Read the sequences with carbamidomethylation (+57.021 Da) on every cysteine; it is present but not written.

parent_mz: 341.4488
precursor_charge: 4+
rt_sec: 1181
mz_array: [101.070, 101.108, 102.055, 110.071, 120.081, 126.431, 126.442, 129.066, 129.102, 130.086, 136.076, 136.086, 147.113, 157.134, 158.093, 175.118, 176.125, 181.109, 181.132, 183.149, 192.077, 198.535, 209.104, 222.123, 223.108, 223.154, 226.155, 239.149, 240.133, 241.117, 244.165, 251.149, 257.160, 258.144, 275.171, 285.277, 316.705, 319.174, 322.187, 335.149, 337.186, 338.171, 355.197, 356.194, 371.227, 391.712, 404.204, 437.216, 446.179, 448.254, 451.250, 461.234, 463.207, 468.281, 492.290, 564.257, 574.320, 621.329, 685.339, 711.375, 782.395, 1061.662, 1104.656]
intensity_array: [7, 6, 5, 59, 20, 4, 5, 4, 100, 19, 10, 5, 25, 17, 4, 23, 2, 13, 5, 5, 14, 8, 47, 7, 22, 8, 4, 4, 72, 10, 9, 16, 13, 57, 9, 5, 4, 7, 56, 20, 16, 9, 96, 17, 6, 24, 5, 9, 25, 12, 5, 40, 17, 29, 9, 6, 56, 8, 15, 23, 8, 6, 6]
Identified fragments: 101.070: imm. Q; 101.108: a(1); 102.055: imm. E; 110.071: imm. H; 129.102: y(1)-H2O; 130.086: y(1)-NH3; 147.113: y(1); 181.109: int AH-CO; 209.104: int AH; 223.154: int HL-CO; 240.133: b(2)-H2O; 241.117: b(2)-NH3; 251.149: int HL; 257.160: y(2)-H2O; 258.144: b(2); 275.171: y(2); 322.187: int LAH; 338.171: b(3)-NH3; 355.197: b(3); 356.194: y(6)++; 391.712: y(7)++; 437.216: int HLGE; 448.254: y(8)++; 451.250: b(4)-NH3; 461.234: y(4); 468.281: b(4); 574.320: y(5); 711.375: y(6)
Interpretation: KEPLLAHLGEQK [99%]
Modified residues: none | Formula: C61H103N17O18 | Share of listed intensity explained: 72% | Cleavages seen: 9 of 11 | From protein: Protein N-terminal and lysine N-methyltransferase EFM7 (EFM7, A0A8S8ZCM8) | Protein positions: 156-167 | Taxon: Sordaria macrospora | Neutral mass: 1361.766 Da | Residues whose order the peaks leave open: K1-E2, G9-E10

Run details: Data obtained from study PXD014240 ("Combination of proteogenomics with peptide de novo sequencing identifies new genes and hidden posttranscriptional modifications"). The sample comes from Sordaria macrospora. Experimental condition: strain: R19027 (wild type); genotype: wild type; genome: PRJNA391581; material: mycelium; time: 7 days; medium: BMM liquid medium; method: trypsin digestion, pH 8. Cleavage enzyme: trypsin.